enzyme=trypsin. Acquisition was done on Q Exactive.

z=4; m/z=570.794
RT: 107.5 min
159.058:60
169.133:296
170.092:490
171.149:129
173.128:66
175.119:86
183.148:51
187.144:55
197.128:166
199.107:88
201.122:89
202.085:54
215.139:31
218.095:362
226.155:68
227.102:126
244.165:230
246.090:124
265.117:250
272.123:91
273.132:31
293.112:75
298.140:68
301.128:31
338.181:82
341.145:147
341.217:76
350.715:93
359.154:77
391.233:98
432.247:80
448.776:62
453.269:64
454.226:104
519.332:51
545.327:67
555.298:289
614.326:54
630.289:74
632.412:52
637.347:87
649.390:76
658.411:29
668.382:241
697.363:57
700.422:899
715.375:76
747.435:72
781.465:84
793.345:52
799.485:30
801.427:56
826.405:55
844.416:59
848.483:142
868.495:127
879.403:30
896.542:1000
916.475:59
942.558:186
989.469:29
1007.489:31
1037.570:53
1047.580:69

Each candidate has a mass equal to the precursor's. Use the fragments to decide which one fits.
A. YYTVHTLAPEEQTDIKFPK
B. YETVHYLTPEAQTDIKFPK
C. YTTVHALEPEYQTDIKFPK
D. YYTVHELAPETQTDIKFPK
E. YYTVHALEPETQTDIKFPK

YETVHYLTPEAQTDIKFPK, candidate B.

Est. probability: 99%
Peak annotations:
265.117 a2
244.165 y2
848.483 y7
391.233 y3
637.347 y11++
293.112 b2
630.289 b5
747.435 y6
1047.580 y9
226.155 y2-H2O
793.345 b6
632.412 y5
519.332 y4
1007.489 b8
989.469 b8-H2O